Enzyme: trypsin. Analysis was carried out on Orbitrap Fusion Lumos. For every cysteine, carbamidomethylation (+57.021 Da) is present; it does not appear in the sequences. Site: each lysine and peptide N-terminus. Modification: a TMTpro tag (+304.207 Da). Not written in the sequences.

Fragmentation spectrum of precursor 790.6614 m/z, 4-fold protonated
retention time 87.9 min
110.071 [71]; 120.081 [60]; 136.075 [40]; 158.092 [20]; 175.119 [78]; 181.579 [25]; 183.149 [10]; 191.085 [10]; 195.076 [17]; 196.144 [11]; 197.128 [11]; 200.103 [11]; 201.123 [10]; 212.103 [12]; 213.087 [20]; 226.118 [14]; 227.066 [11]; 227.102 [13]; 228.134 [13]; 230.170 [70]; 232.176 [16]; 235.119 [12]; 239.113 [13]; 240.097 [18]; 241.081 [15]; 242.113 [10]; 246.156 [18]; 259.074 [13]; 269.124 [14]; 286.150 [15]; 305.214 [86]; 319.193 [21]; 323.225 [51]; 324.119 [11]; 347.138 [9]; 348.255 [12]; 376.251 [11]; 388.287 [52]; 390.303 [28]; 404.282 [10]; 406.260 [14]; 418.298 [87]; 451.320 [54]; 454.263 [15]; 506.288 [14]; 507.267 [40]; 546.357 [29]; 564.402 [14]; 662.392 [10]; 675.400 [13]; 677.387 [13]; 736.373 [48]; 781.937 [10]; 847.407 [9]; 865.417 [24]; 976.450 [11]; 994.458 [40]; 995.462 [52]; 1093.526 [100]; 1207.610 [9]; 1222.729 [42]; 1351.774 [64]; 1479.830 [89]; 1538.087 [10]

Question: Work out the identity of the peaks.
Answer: 175.119 is y1, 507.267 is y4, 736.373 is y6, 865.417 is y7, 994.458 is y8, 1093.526 is y9, 418.298 is b1, 546.357 is b2, 675.400 is b3, 1222.729 is b5, 1351.774 is b6, 1479.830 is b7, 158.092 is y1-NH3, 286.150 is y2-NH3, 847.407 is y7-H2O, 976.450 is y8-H2O, 390.303 is a1, 200.103 is internal-AQ, 347.138 is internal-QM(+15.99)A, 120.081 is imm. F, 305.214 is tag ion

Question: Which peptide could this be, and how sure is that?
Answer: LQEDKEQM(+15.99)AQQLVEETQGFQR
Confidence: near certain

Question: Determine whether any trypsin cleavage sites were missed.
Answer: The sequence shows 1: after K5.

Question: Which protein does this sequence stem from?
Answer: Plectin (Plec, Q9QXS1), residues 2491 to 2511.

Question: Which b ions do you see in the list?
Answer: b1, b2, b3, b5, b6 and b7.

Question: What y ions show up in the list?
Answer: y1, y4, y6, y7, y8 and y9.